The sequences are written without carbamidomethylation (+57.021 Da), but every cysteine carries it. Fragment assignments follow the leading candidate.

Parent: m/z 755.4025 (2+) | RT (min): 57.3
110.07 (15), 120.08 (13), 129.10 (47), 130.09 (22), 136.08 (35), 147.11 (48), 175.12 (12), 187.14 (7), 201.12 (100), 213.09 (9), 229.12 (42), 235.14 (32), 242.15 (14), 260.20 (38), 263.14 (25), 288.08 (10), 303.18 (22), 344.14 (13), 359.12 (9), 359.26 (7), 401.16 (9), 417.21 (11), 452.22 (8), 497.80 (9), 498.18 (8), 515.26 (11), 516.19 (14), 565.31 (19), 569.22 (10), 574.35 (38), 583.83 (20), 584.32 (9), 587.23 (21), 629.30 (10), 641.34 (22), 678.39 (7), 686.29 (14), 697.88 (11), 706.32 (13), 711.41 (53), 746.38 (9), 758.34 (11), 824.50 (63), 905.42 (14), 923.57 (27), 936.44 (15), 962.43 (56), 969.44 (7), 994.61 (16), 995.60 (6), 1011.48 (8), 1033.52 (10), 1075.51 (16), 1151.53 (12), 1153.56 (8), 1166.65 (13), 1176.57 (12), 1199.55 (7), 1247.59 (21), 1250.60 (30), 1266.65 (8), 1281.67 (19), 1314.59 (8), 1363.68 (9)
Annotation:
* 147.11 = y(1) +K
* 260.20 = y(2) +L
* 359.26 = y(3) +V
* 574.35 = y(6) +GSA
* 711.41 = y(7) +H
* 824.50 = y(8) +L
* 923.57 = y(9) +V
* 497.80 = y(10)++ +A
* 1166.65 = y(12) +GD
* 583.83 = y(12)++
* 1281.67 = y(13) +D
* 641.34 = y(13)++
* 697.88 = y(14)++ +L
* 229.12 = b(2) +DL
* 344.14 = b(3) +D
* 401.16 = b(4) +G
* 516.19 = b(5) +D
* 587.23 = b(6) +A
* 686.29 = b(7) +V
* 936.44 = b(9) +LH
* 1151.53 = b(12) +GSA
* 1250.60 = b(13) +V
* 1363.68 = b(14) +L
* 129.10 = y(1)-H2O
* 130.09 = y(1)-NH3
* 498.18 = b(5)-H2O
* 569.22 = b(6)-H2O
* 201.12 = a(2)
* 746.38 = precursor-H2O++
* 288.08 = int DGD
* 359.12 = int DGDA
* 110.07 = Imm-H
Likeliest peptide: DLDGDAVLHGSAVLK
Posterior probability: 0.99
PTMs: none; Chemical formula: C65H108N18O23; Calculated mass: 1508.7835 Da; Error: +4.6 ppm; Matched intensity: 63%; Cleavages seen: 12 of 14; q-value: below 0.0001; Protein match: Uncharacterized protein (A0A7M7G6R3); Protein's organism: Nasonia vitripennis; Residues whose order the peaks leave open: G10-A12

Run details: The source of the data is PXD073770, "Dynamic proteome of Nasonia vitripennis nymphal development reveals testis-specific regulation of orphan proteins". Sample species: Nasonia vitripennis. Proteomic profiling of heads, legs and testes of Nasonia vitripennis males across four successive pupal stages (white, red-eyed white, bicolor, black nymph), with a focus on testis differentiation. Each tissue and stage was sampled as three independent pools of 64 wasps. Proteins were digested with trypsin. The instrument was Q Exactive HF.